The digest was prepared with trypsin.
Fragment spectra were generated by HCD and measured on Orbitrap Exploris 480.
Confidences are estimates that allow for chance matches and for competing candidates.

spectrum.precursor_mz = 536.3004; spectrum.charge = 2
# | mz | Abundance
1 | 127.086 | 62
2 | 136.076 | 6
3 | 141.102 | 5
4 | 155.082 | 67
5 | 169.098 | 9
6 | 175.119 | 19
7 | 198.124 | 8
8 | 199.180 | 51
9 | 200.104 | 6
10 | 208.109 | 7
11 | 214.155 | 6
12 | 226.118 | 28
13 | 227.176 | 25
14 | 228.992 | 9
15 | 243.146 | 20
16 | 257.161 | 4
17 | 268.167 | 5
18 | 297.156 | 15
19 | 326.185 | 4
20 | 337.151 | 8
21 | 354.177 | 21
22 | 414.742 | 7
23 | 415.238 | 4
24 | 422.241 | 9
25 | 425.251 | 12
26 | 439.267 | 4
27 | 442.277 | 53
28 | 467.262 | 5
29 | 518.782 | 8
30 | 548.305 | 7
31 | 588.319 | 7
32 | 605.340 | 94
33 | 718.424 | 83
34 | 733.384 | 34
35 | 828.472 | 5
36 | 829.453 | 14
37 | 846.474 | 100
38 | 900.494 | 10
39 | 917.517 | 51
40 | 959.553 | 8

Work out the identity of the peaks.
y5	605.340
y6	718.424
b2	155.082
a2	127.086
y4	442.277
y8	917.517
b3	226.118
b4	354.177
y1	175.119
int. PAQ	297.156
y7-17	829.453
y4-17	425.251
y8-17	900.494
int. PA	169.098
b4-17	337.151
a3	198.124
b3-18	208.109
y5-17	588.319
imm. Y	136.076
int. AQ	200.104
int. PAV	268.167
int. PA-28	141.102
b5	467.262
a5	439.267
a4	326.185
y2-17	257.161

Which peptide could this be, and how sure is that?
{"GPAQIYPAVR": "near certain"}

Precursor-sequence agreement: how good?
Compared with the calculated m/z (536.3009), the error amounts to -1.0 ppm.

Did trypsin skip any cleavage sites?
Missed sites: 0.